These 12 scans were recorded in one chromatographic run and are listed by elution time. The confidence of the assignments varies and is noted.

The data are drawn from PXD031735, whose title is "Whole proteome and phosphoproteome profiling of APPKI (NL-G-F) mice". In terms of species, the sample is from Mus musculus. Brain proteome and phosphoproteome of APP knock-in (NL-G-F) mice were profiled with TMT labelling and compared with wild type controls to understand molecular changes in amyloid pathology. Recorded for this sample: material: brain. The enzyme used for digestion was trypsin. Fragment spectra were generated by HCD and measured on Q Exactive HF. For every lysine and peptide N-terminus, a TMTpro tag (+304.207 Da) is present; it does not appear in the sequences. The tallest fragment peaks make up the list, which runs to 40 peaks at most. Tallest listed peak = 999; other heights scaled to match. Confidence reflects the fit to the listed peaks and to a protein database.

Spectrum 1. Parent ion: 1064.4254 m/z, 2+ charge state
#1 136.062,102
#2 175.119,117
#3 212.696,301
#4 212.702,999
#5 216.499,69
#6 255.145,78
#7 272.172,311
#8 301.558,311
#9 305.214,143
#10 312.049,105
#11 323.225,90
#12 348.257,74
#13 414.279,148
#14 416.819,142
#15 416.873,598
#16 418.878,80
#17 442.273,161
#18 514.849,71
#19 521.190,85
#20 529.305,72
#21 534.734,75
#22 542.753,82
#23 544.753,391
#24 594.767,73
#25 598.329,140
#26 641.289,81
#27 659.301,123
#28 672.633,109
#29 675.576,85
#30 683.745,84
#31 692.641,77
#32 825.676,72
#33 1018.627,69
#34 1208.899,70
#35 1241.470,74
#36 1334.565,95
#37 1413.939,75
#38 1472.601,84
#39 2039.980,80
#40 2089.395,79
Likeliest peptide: HSS(+79.97)PHQS(+79.97)EDEEEPR
Assignment confidence: probable
Next best: -
Interpreted peaks: [(175.12, "y1"), (272.17, "y2"), (659.30, "y5"), (442.27, "b1"), (529.31, "b2"), (255.15, "y2-NH3"), (641.29, "y5-H2O"), (1334.57, "y11-H3PO4"), (598.33, "b3-H3PO4"), (414.28, "a1"), (305.21, "tag ion")]

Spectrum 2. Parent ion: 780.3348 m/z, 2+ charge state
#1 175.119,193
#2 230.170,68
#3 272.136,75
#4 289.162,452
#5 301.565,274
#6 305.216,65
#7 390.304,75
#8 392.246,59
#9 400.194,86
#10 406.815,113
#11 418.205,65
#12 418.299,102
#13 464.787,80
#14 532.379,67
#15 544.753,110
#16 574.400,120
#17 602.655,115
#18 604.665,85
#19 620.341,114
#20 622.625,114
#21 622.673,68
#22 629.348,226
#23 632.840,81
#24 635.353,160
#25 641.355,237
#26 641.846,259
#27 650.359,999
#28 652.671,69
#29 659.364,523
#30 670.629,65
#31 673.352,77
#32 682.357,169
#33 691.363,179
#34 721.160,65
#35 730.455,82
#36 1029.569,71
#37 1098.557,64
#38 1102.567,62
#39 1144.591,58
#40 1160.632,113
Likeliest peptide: LRSS(+79.97)M(+15.99)S(+79.97)ENR
Assignment confidence: uncertain
Next best: LRS(+79.97)SM(+15.99)S(+79.97)ENR (uncertain)
The peaks do not settle the modification site.
Interpreted peaks for the first candidate: [(175.12, "y1"), (289.16, "y2"), (418.21, "y3"), (418.30, "b1"), (574.40, "b2"), (272.14, "y2-NH3"), (400.19, "y3-H2O"), (730.46, "b4-H3PO4"), (390.30, "a1"), (305.22, "tag ion")]

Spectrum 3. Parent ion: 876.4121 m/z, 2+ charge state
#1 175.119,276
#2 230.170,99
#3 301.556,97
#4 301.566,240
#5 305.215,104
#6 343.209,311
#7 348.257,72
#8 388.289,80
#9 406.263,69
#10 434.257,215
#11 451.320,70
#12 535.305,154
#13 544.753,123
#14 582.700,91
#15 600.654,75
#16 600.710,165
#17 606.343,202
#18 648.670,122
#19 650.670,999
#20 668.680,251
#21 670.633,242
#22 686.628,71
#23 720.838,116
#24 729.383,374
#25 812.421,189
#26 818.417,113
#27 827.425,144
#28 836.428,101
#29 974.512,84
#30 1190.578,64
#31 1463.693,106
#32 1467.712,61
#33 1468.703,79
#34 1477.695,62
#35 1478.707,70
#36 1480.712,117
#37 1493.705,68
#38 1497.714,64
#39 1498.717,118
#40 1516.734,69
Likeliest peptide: ETAPTSTYSS(+79.97)PAR
Assignment confidence: uncertain
Next best: ETAPTS(+79.97)TYSSPAR (outside chance); ETAPT(+79.97)STYSSPAR (outside chance); ETAPTST(+79.97)YSSPAR (outside chance)
The peaks do not settle the modification site.
Interpreted peaks for the first candidate: [(175.12, "y1"), (343.21, "y3"), (434.26, "b1"), (535.31, "b2"), (606.34, "b3"), (974.51, "b7-H2O"), (406.26, "a1"), (827.43, "p-H3PO4 2+"), (305.22, "tag ion")]

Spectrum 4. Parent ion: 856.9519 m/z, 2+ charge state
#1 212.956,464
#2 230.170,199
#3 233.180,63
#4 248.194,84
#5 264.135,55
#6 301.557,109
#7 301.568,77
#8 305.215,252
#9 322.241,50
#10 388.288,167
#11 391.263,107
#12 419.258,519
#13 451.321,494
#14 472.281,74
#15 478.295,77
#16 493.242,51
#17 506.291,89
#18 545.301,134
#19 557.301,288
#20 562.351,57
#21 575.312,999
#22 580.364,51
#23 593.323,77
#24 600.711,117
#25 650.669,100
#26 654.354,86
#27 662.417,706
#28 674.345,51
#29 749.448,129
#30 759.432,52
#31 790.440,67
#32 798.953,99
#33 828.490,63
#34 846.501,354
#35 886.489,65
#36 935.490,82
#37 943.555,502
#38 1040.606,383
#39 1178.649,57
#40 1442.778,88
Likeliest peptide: NSS(+79.97)PPPSPNK
Assignment confidence: secure
Next best: -
Interpreted peaks: [(451.32, "y1"), (662.42, "y3"), (749.45, "y4"), (846.50, "y5"), (943.56, "y6"), (472.28, "y6 2+"), (1040.61, "y7"), (419.26, "b1"), (506.29, "b2"), (828.49, "y5-H2O"), (575.31, "b3-H3PO4"), (391.26, "a1"), (478.30, "a2"), (493.24, "internal-PPSPN"), (305.22, "tag ion")]

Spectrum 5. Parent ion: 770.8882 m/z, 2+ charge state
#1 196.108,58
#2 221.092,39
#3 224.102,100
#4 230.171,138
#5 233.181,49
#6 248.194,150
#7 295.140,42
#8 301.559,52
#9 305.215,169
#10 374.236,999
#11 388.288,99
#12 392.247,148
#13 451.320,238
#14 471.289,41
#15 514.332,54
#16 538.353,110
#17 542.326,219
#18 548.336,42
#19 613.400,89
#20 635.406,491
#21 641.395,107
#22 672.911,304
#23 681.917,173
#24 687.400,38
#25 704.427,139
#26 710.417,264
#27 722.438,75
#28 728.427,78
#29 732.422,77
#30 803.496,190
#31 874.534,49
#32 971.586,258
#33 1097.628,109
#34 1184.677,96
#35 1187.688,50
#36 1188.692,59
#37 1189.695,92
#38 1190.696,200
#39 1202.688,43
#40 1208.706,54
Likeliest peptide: S(+79.97)PAVS(+79.97)PSK
Assignment confidence: secure
Next best: -
Interpreted peaks: [(451.32, "y1"), (538.35, "y2"), (635.41, "y3"), (704.43, "y4-H3PO4"), (803.50, "y5-H3PO4"), (874.53, "y6-H3PO4"), (971.59, "y7-H3PO4"), (471.29, "b2-H3PO4"), (542.33, "b3-H3PO4"), (641.40, "b4-H3PO4"), (305.22, "tag ion")]

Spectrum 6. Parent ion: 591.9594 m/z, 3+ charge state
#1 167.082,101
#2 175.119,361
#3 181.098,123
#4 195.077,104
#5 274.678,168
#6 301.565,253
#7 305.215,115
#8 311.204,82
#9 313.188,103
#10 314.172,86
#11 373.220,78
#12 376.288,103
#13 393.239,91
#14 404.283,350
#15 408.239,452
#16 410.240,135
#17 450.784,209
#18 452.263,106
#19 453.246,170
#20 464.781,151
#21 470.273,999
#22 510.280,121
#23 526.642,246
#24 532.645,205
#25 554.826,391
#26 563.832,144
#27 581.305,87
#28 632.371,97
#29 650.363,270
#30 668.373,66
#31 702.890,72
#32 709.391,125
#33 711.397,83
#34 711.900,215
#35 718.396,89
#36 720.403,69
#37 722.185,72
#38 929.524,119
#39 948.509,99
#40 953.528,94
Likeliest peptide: SRTPS(+79.97)LPT(+79.97)PPTR
Assignment confidence: probable
Next best: SRT(+79.97)PSLPT(+79.97)PPTR (outside chance)
The peaks do not settle the modification site.
Interpreted peaks for the first candidate: [(175.12, "y1"), (373.22, "y3"), (470.27, "y4"), (274.68, "b2 2+"), (452.26, "y4-H2O"), (453.25, "y4-NH3"), (650.36, "y6-H3PO4"), (632.37, "b3-NH3"), (408.24, "b5-H3PO4 2+"), (464.78, "b6-H3PO4 2+"), (305.22, "tag ion")]

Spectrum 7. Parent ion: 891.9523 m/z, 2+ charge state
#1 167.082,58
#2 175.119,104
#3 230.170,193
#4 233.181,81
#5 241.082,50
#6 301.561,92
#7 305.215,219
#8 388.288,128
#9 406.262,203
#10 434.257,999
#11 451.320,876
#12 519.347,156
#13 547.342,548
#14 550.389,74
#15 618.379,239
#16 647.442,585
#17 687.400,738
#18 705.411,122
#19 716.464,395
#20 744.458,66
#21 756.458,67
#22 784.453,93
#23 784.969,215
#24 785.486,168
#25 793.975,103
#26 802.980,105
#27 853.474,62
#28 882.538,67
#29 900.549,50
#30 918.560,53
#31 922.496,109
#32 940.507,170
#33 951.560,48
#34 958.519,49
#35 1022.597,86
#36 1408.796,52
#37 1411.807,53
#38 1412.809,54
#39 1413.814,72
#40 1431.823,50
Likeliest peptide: EIAS(+79.97)PSS(+79.97)PVK
Assignment confidence: favoured
Next best: EIASPS(+79.97)S(+79.97)PVK (outside chance)
The peaks do not settle the modification site.
Interpreted peaks for the first candidate: [(451.32, "y1"), (550.39, "y2"), (647.44, "y3"), (434.26, "b1"), (547.34, "b2"), (618.38, "b3"), (716.46, "y4-H3PO4"), (900.55, "y6-H3PO4"), (687.40, "b4-H3PO4"), (784.45, "b5-H3PO4"), (406.26, "a1"), (519.35, "a2"), (305.22, "tag ion")]

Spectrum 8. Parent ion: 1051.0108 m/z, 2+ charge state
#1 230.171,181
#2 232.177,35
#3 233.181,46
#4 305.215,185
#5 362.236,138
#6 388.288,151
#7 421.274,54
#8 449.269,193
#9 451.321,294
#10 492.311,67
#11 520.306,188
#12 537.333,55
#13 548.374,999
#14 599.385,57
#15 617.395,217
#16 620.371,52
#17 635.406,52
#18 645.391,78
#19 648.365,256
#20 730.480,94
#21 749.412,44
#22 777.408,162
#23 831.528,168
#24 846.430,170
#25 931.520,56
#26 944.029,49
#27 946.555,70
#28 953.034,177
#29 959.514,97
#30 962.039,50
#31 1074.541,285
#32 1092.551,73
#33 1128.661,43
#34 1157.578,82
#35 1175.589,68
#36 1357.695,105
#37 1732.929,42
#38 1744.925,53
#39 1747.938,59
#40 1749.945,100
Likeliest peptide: GSAQES(+79.97)LDTIS(+79.97)PK
Assignment confidence: secure
Next best: -
Interpreted peaks: [(451.32, "y1"), (548.37, "y2"), (362.24, "b1"), (449.27, "b2"), (520.31, "b3"), (648.37, "b4"), (777.41, "b5"), (617.40, "y3-H3PO4"), (730.48, "y4-H3PO4"), (831.53, "y5-H3PO4"), (946.56, "y6-H3PO4"), (846.43, "b6-H3PO4"), (959.51, "b7-H3PO4"), (1074.54, "b8-H3PO4"), (1175.59, "b9-H3PO4"), (421.27, "a2"), (492.31, "a3"), (620.37, "a4"), (749.41, "a5"), (305.22, "tag ion")]

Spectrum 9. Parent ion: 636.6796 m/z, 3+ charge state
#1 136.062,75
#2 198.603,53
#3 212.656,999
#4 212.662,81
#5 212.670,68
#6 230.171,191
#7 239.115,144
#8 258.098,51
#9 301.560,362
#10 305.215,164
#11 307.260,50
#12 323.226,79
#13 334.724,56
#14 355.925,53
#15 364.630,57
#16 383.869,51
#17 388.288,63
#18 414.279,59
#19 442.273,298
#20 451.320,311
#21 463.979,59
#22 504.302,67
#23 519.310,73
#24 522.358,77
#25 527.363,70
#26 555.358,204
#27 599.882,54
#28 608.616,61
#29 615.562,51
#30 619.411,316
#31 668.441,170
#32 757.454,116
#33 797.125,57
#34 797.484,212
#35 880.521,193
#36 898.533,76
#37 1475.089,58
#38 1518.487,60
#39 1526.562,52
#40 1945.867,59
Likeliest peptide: HLLETHSS(+79.97)PAK
Assignment confidence: favoured
Next best: HLLETHS(+79.97)SPAK (outside chance)
The peaks do not settle the modification site.
Interpreted peaks for the first candidate: [(451.32, "y1"), (522.36, "y2"), (619.41, "y3"), (442.27, "b1"), (555.36, "b2"), (668.44, "b3"), (334.72, "b3 2+"), (797.48, "b4"), (898.53, "b5"), (880.52, "b5-H2O"), (414.28, "a1"), (527.36, "a2"), (305.22, "tag ion")]

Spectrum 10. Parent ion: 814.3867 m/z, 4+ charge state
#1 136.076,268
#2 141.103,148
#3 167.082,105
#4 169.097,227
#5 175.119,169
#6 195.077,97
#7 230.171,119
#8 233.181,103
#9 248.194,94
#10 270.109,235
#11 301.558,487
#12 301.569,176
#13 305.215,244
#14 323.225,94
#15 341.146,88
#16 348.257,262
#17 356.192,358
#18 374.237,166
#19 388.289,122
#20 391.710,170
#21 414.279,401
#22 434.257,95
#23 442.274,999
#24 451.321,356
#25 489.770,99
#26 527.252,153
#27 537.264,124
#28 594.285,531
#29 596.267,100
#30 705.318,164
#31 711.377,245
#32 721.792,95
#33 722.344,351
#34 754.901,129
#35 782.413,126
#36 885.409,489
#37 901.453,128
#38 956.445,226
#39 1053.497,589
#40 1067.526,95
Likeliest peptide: HPGDAPVLNHPS(+79.97)PPGSQEPAYQGSTSSR
Assignment confidence: probable
Next best: -
Interpreted peaks: [(175.12, "y1"), (537.26, "y5"), (594.29, "y6"), (722.34, "y7"), (885.41, "y8"), (956.45, "y9"), (1053.50, "y10"), (527.25, "y10 2+"), (442.27, "b1"), (711.38, "b4"), (356.19, "b4 2+"), (782.41, "b5"), (391.71, "b5 2+"), (489.77, "b7 2+"), (705.32, "y7-NH3"), (754.90, "b12-H3PO4 2+"), (414.28, "a1"), (141.10, "internal-AP-CO"), (169.10, "internal-AP"), (270.11, "internal-PGD"), (341.15, "internal-PGDA"), (596.27, "internal-PPGSQE"), (136.08, "imm. Y"), (305.22, "tag ion")]

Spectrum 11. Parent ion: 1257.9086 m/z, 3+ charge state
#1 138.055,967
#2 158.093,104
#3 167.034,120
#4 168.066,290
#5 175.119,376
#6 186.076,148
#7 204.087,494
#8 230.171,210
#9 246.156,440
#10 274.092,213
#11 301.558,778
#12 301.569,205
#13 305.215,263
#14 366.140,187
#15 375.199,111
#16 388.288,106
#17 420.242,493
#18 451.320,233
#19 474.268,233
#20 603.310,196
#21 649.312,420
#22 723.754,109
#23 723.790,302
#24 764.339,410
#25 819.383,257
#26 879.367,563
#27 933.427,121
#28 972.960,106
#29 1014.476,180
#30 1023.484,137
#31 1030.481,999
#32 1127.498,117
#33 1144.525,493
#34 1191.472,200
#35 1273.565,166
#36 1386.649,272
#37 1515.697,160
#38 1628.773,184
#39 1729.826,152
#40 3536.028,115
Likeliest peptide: DNDDDQS(+79.97)DKGTYTIELENPNSEEVEAR
Assignment confidence: probable
Next best: DNDDDQSDKGT(+79.97)YTIELENPNSEEVEAR (outside chance)
The peaks do not settle the modification site.
Interpreted peaks for the first candidate: [(175.12, "y1"), (246.16, "y2"), (375.20, "y3"), (474.27, "y4"), (603.31, "y5"), (819.38, "y7"), (933.43, "y8"), (1030.48, "y9"), (1144.53, "y10"), (1273.57, "y11"), (1386.65, "y12"), (1515.70, "y13"), (1628.77, "y14"), (1729.83, "y15"), (420.24, "b1"), (649.31, "b3"), (764.34, "b4"), (879.37, "b5"), (158.09, "y1-NH3"), (1127.50, "y10-NH3"), (1191.47, "b8-H3PO4"), (972.96, "b12-H3PO4 2+"), (1023.48, "b13-H3PO4 2+"), (305.22, "tag ion")]

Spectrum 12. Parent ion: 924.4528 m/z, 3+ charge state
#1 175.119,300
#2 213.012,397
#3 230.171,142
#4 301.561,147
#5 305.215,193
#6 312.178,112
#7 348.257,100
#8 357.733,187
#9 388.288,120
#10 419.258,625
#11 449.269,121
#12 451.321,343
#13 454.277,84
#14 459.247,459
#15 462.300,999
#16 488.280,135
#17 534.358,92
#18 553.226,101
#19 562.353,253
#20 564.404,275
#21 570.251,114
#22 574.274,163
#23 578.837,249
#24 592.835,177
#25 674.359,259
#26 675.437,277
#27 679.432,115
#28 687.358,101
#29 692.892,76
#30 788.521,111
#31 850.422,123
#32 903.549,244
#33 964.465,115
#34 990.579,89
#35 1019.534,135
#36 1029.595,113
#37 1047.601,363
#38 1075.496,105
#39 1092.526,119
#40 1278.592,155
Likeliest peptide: GSIILDSGHLSTAS(+79.97)S(+79.97)SDDLK
Assignment confidence: outside chance
Next best: GSIILDSGHLSTASS(+79.97)S(+79.97)DDLK (outside chance); GSIILDSGHLSTAS(+79.97)SS(+79.97)DDLK (outside chance); GSIILDSGHLST(+79.97)ASS(+79.97)SDDLK (outside chance)
The peaks do not settle the modification site.
Interpreted peaks for the first candidate: [(451.32, "y1"), (564.40, "y2"), (679.43, "y3"), (449.27, "b2"), (562.35, "b3"), (675.44, "b4"), (788.52, "b5"), (903.55, "b6"), (990.58, "b7"), (1047.60, "b8"), (592.84, "b9 2+"), (692.89, "b11 2+"), (1029.60, "b8-H2O"), (534.36, "a3"), (305.22, "tag ion")]